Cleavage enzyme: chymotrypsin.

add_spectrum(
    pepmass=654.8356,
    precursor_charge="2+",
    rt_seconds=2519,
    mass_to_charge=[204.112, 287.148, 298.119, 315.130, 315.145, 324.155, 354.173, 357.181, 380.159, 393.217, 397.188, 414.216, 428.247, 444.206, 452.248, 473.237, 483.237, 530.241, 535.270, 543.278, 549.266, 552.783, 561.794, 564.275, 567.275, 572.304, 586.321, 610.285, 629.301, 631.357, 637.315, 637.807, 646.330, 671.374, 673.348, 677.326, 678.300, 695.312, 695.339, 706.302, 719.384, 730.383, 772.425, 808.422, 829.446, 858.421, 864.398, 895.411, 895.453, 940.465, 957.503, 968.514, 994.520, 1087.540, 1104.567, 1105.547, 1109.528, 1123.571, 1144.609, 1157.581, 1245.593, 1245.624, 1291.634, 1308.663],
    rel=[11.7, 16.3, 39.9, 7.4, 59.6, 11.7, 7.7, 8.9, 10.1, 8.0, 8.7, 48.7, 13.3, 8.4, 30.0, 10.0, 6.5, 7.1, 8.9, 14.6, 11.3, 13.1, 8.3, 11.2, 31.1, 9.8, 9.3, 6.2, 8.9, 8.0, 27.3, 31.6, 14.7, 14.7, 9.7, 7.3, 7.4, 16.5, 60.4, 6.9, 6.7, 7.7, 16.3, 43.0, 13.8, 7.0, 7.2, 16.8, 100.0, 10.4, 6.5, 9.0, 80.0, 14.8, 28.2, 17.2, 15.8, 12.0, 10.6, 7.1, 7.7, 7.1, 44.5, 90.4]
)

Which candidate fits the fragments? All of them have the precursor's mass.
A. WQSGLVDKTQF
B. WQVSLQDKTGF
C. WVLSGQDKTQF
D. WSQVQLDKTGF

Candidate B: WQVSLQDKTGF.

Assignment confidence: firm, 99%
Peak assignments:
ion	m/z
a(2)	287.148
b(2)-NH3	298.119
b(2)	315.145
y(3)	324.155
b(3)-NH3	397.188
b(3)	414.216
internal-QVSL	428.247
internal-SLQD	444.206
y(4)	452.248
internal-QDKT	473.237
b(4)-H2O	483.237
b(9)-NH3 2+	535.270
y(5)-H2O	549.266
y(10)-H2O 2+	552.783
y(10) 2+	561.794
y(5)	567.275
parent-NH3 2+	646.330
y(6)-H2O	677.326
y(6)-NH3	678.300
y(6)	695.339
y(7)	808.422
y(8)	895.453
y(9)	994.520
y(10)-H2O	1104.567
y(10)-NH3	1105.547
parent	1308.663